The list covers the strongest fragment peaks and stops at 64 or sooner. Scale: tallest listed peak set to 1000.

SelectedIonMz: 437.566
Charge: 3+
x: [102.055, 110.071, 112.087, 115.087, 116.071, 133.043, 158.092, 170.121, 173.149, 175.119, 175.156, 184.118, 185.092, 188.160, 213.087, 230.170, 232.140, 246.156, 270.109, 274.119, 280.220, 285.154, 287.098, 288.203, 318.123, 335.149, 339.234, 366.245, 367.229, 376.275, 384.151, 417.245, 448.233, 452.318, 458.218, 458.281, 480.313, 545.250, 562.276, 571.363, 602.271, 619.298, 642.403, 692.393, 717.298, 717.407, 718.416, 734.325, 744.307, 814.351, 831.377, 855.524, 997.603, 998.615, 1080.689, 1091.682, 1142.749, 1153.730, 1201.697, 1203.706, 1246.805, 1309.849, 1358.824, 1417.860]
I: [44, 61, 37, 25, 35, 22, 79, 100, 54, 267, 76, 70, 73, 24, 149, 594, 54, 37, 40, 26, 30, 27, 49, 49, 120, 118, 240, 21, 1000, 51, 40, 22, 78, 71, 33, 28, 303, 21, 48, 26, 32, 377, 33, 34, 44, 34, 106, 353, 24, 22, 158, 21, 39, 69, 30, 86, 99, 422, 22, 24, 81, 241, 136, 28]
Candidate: (tmt)-HLPDGNIC(cam)R
Confidence: 0.99
Competing matches: -
Modifications: a TMT 6/10/11-plex tag on the N-terminus and carbamidomethylation on C8; Calculated mass: 1309.6764 Da; Matched intensity: 67%; Bond coverage: 8 of 8; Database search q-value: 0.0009; Protein: Serine hydrolase BPHL (BPHL, Q86WA6); Species: Homo sapiens
Assigned peaks: 175.119 y1; 335.149 y2; 448.233 y3; 562.276 y4; 619.298 y5; 734.325 y6; 831.377 y7; 367.229 b1; 184.118 b1++; 480.313 b2; 692.393 b4; 158.092 y1-NH3; 318.123 y2-NH3; 545.250 y4-NH3; 602.271 y5-NH3; 717.298 y6-NH3; 814.351 y7-NH3; 339.234 a1; 452.318 a2; 185.092 internal PD-CO; 213.087 internal PD; 270.109 internal PDG; 285.154 internal GNI; 287.098 internal DGN; 384.151 internal PDGN; 110.071 immonium H; 112.087 immonium R-NH3; 133.043 immonium C(cam); 230.170 intact tag

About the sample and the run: Species sampled: Homo sapiens. Conditions of this sample: material: esophageal biopsy; multiplexed: Barrett's esophagus, paired adjacent normal and non-Barrett's control biopsies. Proteins were subjected to digestion with trypsin. Mass spectrometer: Q Exactive HF-X. Fragments with a clear isotope pattern were recalculated as singly charged ions.